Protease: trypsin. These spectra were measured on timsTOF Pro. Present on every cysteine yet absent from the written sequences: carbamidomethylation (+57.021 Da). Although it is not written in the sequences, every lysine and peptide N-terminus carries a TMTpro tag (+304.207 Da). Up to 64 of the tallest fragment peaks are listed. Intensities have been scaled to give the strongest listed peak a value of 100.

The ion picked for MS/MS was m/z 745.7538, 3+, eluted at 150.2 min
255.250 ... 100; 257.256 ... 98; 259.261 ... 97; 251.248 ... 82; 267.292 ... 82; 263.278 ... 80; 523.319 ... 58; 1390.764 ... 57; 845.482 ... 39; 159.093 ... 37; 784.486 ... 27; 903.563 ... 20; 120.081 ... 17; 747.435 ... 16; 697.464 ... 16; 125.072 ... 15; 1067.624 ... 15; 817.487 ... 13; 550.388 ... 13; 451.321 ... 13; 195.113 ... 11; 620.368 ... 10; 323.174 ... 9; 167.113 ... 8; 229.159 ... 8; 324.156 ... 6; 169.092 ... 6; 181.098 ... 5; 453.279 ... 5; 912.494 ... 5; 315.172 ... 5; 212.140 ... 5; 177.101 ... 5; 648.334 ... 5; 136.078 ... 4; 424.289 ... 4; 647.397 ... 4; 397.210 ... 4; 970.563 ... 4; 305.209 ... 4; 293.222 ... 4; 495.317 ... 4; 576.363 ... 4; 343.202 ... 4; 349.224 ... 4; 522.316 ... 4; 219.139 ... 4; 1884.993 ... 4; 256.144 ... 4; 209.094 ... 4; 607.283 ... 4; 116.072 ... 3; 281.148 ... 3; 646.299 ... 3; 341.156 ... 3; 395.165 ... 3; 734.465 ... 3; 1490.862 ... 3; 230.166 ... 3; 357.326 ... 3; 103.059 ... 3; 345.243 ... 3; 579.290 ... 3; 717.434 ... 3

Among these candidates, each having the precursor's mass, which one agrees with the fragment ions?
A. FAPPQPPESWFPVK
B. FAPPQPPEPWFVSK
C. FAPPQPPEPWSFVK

Candidate C, FAPPQPPEPWSFVK. Matches (b and y ions) = 8 for A, 9 for B and 11 for C.

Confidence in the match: 0.99
Assigned peaks: 523.32: b2, 1390.76: y9, 845.48: b5, 159.09: immonium W, 784.49: y4, 120.08: immonium F, 697.46: y3, 1067.62: y6, 817.49: a5, 550.39: y2, 451.32: y1, 620.37: b3, 324.16: int. PPE, 424.29: a1, 970.56: y5, 495.32: a2, 607.28: int. PPEPW, 717.43: b4